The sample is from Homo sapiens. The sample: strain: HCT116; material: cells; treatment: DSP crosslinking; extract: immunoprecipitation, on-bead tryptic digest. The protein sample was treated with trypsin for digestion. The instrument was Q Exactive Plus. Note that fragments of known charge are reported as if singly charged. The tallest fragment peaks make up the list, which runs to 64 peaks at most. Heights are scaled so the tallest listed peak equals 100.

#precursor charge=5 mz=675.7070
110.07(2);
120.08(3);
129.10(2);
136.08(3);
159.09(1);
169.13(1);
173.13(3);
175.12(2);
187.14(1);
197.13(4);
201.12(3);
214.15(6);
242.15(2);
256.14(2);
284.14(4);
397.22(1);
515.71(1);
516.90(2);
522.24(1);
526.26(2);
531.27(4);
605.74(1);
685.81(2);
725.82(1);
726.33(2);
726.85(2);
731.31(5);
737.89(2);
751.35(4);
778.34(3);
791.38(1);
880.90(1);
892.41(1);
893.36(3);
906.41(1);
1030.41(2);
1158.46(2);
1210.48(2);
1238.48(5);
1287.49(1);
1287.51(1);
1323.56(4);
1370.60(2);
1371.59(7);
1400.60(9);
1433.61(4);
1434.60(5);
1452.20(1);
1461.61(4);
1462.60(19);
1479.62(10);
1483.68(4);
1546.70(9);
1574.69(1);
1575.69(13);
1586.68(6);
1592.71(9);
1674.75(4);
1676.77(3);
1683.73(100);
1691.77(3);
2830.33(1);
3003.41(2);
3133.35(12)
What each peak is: [(175.12, "y_1+"), (531.27, "y_4+"), (778.34, "y_6+"), (893.36, "y_7+"), (1030.41, "y_8+"), (515.71, "y_8++"), (1158.46, "y_9+"), (1287.51, "y_10+"), (1400.60, "y_11+"), (1586.68, "y_12+"), (1683.73, "y_13+"), (3133.35, "y_25+"), (242.15, "b_2+"), (1479.62, "b_12+"), (1592.71, "b_13+"), (1691.77, "b_14+"), (1461.61, "b_12-H2O+"), (1462.60, "b_12-NH3+"), (731.31, "b_12-H2O++"), (1574.69, "b_13-H2O+"), (1575.69, "b_13-NH3+"), (1674.75, "b_14-NH3+"), (214.15, "a_2+"), (169.13, "int(VP-CO)"), (197.13, "int(VP)"), (256.14, "int(PW-CO)"), (284.14, "int(PW)"), (397.22, "int(PWL)"), (791.38, "int(PWLEQH)"), (110.07, "immonium H"), (120.08, "immonium F"), (159.09, "immonium W")]
Leading candidate: QLPC[+57.0215]NHLFHDGC[+57.0215]IVPWLEQHDSC[+57.0215]PVC[+57.0215]R (high, 99%)
PTMs: carbamidomethylation on C4, carbamidomethylation on C12, carbamidomethylation on C23 and carbamidomethylation on C26; Monoisotopic mass: 3373.5002 Da; Error: -0.5 ppm; Cleavages seen: 13 of 26; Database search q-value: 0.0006; Protein match: E3 ubiquitin-protein ligase RNF126 (RNF126, Q9BV68); Position in protein: 244-270; Organism: Homo sapiens; Precursor neutral mass: 3373.499 Da; Residues whose order the peaks leave open: Q1-L2, P3-C12, S22-C23, P24-C26